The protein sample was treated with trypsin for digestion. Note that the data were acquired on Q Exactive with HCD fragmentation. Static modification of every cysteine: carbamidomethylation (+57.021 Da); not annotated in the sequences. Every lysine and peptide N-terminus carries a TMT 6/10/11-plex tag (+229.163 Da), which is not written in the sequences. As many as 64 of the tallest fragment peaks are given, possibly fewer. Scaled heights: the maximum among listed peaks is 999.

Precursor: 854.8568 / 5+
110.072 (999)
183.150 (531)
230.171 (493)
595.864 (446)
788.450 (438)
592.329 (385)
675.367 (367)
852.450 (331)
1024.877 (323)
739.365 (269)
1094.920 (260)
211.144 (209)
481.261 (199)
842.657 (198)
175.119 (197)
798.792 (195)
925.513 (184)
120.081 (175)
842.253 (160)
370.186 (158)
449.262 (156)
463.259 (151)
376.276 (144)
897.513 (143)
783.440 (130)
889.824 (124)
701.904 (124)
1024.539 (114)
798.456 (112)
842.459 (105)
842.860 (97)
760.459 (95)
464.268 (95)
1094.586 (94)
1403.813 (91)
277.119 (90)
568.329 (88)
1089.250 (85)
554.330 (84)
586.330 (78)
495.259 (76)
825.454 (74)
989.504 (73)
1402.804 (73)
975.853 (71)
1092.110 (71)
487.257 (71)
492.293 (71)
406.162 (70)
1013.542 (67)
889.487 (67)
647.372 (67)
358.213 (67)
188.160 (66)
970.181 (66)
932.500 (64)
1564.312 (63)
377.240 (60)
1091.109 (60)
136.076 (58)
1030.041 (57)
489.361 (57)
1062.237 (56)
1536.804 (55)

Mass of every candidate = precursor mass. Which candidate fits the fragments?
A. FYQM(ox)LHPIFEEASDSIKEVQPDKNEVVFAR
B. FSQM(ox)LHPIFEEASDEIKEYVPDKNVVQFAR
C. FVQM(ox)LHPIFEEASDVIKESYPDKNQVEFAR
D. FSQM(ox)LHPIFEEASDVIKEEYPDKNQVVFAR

Answer: D (FSQM(ox)LHPIFEEASDVIKEEYPDKNQVVFAR). The b and y ions that match come to 3 for A, 17 for B, 2 for C and 20 for D.

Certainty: almost certain
Annotation:
  110.072 imm H
  120.081 imm F
  136.076 imm Y
  175.119 y1
  183.150 int. PI-CO
  211.144 int. PI
  230.171 cleaved tag
  277.119 int. FE
  358.213 int. PIF
  377.240 b1
  406.162 int. FEE
  464.268 b2
  487.257 int. PIFE
  492.293 y4
  495.259 b6 2+
  592.329 b3
  595.864 y8 2+
  675.367 b4-CH4SO
  701.904 y10 2+
  739.365 b4
  783.440 y11 2+
  788.450 b5-CH4SO
  798.456 y16 3+
  798.792 y16 3+ iso1
  852.450 b5
  889.487 y19 3+
  889.824 y19 3+ iso1
  925.513 b6-CH4SO
  932.500 y20 3+
  989.504 b6
  1024.539 y22 3+
  1024.877 y22 3+ iso1
  1062.237 y23 3+
  1091.109 y14 2+
  1094.586 y24 3+
  1094.920 y24 3+ iso1
  1402.804 y10
  1403.813 y10 iso1